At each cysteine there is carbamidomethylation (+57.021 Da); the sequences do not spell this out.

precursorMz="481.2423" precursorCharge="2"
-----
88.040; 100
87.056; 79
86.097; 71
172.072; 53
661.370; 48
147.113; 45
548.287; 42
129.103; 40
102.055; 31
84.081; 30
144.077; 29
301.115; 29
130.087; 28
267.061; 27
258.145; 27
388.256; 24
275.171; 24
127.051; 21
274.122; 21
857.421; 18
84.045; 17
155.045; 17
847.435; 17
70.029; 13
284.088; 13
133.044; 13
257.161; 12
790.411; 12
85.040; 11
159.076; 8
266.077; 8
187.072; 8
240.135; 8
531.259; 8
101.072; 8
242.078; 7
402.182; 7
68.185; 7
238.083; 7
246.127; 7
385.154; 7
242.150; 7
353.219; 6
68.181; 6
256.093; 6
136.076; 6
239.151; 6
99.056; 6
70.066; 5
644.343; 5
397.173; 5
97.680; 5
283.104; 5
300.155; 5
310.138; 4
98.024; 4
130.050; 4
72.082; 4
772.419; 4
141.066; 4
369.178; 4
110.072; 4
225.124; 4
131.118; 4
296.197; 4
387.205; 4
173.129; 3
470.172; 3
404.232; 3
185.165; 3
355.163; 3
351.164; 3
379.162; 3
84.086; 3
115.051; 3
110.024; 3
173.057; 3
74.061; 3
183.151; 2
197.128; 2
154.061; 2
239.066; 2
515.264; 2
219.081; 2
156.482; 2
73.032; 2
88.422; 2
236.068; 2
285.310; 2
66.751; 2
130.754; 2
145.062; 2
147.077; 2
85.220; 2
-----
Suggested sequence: NGELCLQK
Confidence: 0.99
Modifications: only the fixed ones
Formula: C39H68N12O14S
Precursor mass error: +0.2 ppm
Backbone bonds with an ion: 7 of 7
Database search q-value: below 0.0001
Species: Leishmania tarentolae
Observed mass: 960.470 Da
Marked peaks:
  87.056 a1
  86.097 imm. L/I
  172.072 b2
  661.370 y5
  147.113 y1
  548.287 y4
  129.103 y1-H2O
  102.055 imm. E
  84.081 imm. K-NH3
  144.077 a2
  301.115 b3
  130.087 y1-NH3
  258.145 y2-NH3
  388.256 y3
  275.171 y2
  274.122 internal-LC
  84.045 imm. E-H2O
  155.045 b2-NH3
  847.435 y7
  284.088 b3-NH3
  133.044 imm. C(cam)
  257.161 y2-H2O
  790.411 y6
  159.076 internal-GE-CO
  187.072 internal-GE
  531.259 y4-NH3
  101.072 imm. Q
  402.182 internal-CLQ
  246.127 internal-LC-CO
  242.150 internal-LQ
  644.343 y5-NH3
  397.173 b4-NH3
  283.104 b3-H2O
  300.155 internal-GEL
  387.205 internal-LCL
  154.061 b2-H2O
  515.264 internal-LCLQ

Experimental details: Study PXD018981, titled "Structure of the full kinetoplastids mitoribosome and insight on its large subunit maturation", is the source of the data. The study's record names Leishmania tarentolae and Trypanosoma cruzi cruzi. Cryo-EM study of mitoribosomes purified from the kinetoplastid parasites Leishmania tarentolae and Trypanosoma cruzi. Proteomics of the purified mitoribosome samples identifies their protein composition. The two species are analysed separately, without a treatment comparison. Enzyme: trypsin. Spectra from Q Exactive.